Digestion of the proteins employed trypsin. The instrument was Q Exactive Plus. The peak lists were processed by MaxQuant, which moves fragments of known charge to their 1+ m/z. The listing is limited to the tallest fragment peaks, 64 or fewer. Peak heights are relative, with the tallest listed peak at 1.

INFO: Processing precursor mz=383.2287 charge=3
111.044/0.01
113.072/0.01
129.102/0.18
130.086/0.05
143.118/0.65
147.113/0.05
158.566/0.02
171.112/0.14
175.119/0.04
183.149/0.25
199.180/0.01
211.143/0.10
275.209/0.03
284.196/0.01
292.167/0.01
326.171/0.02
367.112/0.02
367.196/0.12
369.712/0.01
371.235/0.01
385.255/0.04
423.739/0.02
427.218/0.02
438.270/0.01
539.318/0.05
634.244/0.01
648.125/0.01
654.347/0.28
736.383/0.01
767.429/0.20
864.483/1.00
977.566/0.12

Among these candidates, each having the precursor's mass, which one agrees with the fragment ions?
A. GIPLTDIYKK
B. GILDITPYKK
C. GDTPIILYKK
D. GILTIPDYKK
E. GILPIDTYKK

E - GILPIDTYKK.

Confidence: 99%
Labelled peaks: 129.102: y_1-H2O | 130.086: y_1-NH3 | 143.118: a_2 | 147.113: y_1 | 171.112: b_2 | 183.149: int LP-CO | 211.143: int LP | 275.209: y_2 | 284.196: b_3 | 292.167: int YK | 326.171: int PID | 423.739: y_7-H2O++ | 427.218: int PIDT | 438.270: y_3 | 539.318: y_4 | 654.347: y_5 | 767.429: y_6 | 864.483: y_7 | 977.566: y_8